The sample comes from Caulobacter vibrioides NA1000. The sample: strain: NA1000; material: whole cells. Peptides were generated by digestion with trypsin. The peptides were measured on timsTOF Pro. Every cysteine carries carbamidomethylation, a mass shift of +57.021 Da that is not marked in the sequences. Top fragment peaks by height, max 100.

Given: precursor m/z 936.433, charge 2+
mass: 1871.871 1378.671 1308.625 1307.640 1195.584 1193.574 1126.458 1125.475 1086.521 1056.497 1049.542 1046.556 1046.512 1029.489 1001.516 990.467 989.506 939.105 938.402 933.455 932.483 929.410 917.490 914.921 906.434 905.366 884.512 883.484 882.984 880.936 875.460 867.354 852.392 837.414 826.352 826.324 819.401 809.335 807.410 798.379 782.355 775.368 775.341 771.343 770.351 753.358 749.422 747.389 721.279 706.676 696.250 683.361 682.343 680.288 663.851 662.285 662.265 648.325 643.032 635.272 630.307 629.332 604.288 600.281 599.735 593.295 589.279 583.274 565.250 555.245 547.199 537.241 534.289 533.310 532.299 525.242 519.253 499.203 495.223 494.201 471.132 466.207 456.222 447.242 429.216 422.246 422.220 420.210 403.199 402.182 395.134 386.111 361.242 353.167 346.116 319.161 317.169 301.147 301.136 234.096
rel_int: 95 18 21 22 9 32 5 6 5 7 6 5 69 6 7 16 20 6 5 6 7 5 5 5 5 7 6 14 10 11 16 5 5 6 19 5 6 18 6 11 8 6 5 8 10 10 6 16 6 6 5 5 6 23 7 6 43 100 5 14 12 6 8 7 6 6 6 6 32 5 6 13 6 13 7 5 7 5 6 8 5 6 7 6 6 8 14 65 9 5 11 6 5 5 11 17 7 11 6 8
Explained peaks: 319.161 -> y3, 346.116 -> internal CAN, 420.210 -> y4, 494.201 -> b4, 565.250 -> b5, 630.307 -> y6-18, 648.325 -> y6, 662.265 -> b6-17, 747.389 -> y7, 809.335 -> b7-17, 826.352 -> b7, 875.460 -> y8, 932.483 -> y9, 989.506 -> y10, 1029.489 -> y11-17, 1046.512 -> y11, 1125.475 -> b11, 1193.574 -> y12, 1307.640 -> y13, 1378.671 -> y14, 1871.871 -> precursor
Plausible peptides:
1. GLYCANFGGGQVDITN[+0.9840]GK	0.90
Mods: deamidation on N16 | Formula: C80H122N22O28S | Monoisotopic mass: 1870.8520 Da | Protein match: Zn-dependent protease TldD (CCNA_03522, A0A0H3CDI5) | Position in protein: 381-398 | Protein's organism: Caulobacter vibrioides | Precursor neutral mass: 1870.851 Da | Order taken from the database: G1-C4, D13-I14, N16-K18